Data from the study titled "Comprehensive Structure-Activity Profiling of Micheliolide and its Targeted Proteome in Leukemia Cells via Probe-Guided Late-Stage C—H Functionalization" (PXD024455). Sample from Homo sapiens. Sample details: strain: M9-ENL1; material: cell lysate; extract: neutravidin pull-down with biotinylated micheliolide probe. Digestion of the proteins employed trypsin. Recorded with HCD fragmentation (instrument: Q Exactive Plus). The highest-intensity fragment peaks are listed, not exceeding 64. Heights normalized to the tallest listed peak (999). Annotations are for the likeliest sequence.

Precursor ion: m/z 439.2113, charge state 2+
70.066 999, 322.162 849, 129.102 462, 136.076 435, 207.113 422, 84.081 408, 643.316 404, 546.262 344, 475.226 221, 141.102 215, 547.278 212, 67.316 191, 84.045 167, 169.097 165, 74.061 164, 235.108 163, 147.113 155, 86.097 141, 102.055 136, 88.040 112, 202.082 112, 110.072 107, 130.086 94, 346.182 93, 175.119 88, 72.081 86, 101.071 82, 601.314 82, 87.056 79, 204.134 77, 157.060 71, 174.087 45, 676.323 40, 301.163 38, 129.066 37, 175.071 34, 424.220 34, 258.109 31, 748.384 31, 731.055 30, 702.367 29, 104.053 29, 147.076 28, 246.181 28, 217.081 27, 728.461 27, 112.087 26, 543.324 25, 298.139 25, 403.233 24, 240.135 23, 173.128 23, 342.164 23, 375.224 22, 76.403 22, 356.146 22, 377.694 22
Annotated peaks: 175.119 -> y1+ +R; 346.182 -> y3+ +GN; 475.226 -> y4+ +E; 546.262 -> y5+ +A; 643.316 -> y6+ +P; 322.162 -> y6++; 235.108 -> b2+ +YA; 207.113 -> a2+; 141.102 -> int AP-CO; 169.097 -> int AP; 240.135 -> int APA; 258.109 -> int AEG; 298.139 -> int PAE; 70.066 -> Imm-P; 84.045 -> Imm-E-H2O; 87.056 -> Imm-N; 102.055 -> Imm-E; 112.087 -> Imm-R-NH3; 136.076 -> Imm-Y
Top candidate: YAPAEGNR
Confidence: near certain
Elemental formula: C37H56N12O13 | Explained intensity: 60% | Backbone bonds with an ion: 5 of 7 | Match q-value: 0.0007 | Residues whose order the peaks leave open: Y1-A2, G6-N7